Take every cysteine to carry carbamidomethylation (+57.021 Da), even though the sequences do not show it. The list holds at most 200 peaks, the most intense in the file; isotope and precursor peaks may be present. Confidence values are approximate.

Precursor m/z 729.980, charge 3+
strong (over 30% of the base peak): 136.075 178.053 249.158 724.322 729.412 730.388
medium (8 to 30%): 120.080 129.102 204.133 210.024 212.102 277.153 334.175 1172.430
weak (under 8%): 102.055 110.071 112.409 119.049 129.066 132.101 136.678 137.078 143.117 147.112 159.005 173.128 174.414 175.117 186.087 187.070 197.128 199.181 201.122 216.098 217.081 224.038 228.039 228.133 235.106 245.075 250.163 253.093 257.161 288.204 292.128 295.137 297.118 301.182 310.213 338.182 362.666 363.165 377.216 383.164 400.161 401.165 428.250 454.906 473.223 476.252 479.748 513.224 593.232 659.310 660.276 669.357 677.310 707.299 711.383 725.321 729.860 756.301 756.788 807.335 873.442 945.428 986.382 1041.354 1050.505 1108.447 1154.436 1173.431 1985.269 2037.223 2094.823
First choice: LYGAAGGSPNGAGEDM[Oxidation]PNHDEL (fairly high)
Modifications: oxidation on M16 | Chemical formula: C90H134N26O36S | Calculated monoisotopic mass: 2186.9175 Da | Explained intensity: 37% | Cleavages seen: 10 of 21 | From protein: Luminal-binding protein 2 (bip2, Q8T869) | Stretches of unproven order: L1-Y2, G6-S8, P9-G11, G13-E14, D15-M16, P17-N18, H19-E21
Interpreted peaks: 249.158 -> a2; 136.075 -> imm Y; 724.322 -> y6; 277.153 -> b2; 334.175 -> b3; 1172.430 -> y10; 986.382 -> y8; 1108.447 -> y10-CH4SO; 292.128 -> internal YGA; 102.055 -> imm E; 725.321 -> y6 M+1; 132.101 -> y1; 659.310 -> b8-H2O; 1154.436 -> y10-H2O; 677.310 -> b8; 1173.431 -> y10 M+1; 945.428 -> b11; 707.299 -> y6-NH3; 250.163 -> a2 M+1; 476.252 -> b5; 362.666 -> y6++; 363.165 -> internal YGAA; 110.071 -> imm H; 756.301 -> y14++; 513.224 -> y4; 186.087 -> internal AGG; 137.078 -> imm Y M+1

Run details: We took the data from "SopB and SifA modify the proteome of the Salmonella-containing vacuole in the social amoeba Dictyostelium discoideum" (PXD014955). Species listed for the study: Dictyostelium discoideum and Salmonella enterica subsp. enterica serovar Typhimurium str. 14028S. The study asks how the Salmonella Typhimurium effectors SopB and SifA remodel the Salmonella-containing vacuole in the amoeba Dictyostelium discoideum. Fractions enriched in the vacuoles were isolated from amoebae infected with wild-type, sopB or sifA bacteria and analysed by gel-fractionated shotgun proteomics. enzyme=trypsin. Which instrument and fragmentation? Q Exactive and HCD.